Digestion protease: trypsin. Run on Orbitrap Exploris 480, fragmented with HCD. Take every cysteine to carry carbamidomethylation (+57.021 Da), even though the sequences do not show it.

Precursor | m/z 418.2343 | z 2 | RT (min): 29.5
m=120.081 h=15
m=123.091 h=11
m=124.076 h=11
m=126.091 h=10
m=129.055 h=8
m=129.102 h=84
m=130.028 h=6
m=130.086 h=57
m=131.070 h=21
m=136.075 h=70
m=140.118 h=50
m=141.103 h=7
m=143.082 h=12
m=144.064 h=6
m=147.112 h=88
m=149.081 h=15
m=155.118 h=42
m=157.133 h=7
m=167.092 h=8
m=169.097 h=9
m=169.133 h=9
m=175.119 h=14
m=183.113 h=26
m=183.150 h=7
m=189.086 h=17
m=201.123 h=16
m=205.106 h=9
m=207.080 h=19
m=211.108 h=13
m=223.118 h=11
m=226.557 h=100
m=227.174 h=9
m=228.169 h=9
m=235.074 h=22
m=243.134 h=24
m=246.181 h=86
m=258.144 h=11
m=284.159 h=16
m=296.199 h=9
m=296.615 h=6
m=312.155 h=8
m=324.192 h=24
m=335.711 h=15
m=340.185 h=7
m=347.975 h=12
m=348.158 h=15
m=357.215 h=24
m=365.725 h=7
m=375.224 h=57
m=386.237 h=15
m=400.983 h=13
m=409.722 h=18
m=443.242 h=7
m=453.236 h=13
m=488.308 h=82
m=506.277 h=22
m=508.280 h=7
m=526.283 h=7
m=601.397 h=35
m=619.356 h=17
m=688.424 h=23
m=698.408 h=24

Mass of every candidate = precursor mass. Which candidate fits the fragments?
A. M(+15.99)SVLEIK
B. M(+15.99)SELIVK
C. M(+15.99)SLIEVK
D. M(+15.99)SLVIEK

C, M(+15.99)SLIEVK. For the b and y ions, the match counts are 4 for A, 5 for B, 8 for C and 6 for D.

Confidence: 0.99
Peak annotations: 147.112 y1; 246.181 y2; 375.224 y3; 488.308 y4; 601.397 y5; 688.424 y6; 235.074 b2; 348.158 b3; 129.102 y1-H2O; 130.086 y1-NH3; 228.169 y2-H2O; 357.215 y3-H2O; 335.711 y6-H2O^2; 284.159 b3-CH4SO; 526.283 b5-CH4SO; 207.080 a2; 386.237 prec-CH4SO^2; 409.722 prec-NH3^2